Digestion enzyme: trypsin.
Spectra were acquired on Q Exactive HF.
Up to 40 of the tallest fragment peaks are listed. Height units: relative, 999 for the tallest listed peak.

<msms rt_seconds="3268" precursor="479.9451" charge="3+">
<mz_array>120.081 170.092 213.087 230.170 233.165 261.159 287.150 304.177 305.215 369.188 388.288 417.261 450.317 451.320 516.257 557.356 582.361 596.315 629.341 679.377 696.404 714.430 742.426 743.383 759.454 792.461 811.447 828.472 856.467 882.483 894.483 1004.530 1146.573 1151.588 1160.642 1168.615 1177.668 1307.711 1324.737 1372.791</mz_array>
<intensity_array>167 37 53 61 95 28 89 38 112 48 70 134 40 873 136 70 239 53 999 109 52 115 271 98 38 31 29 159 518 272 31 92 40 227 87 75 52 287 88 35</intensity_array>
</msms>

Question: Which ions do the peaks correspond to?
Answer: y1+ 451.320; y2+ 582.361; y3+ 696.404; y7+ 1177.668; y8+ 1324.737; b2+ 261.159; b3+ 417.261; b5+ 629.341; b6+ 742.426; b7+ 856.467; y3-NH3+ 679.377; y4-NH3+ 792.461; y7-NH3+ 1160.642; y8-NH3+ 1307.711; a2+ 233.165; a6+ 714.430; a7+ 828.472; int(PD) 213.087; int(FR) 304.177; int(RPD) 369.188; int(FRPD) 516.257; immonium F 120.081; cleaved tag 305.215

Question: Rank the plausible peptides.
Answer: LFRPDLNMK[+304.2071] [secure]

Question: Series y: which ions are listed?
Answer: y1, y2, y3, y7 and y8.

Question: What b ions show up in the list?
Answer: b2, b3, b5, b6 and b7.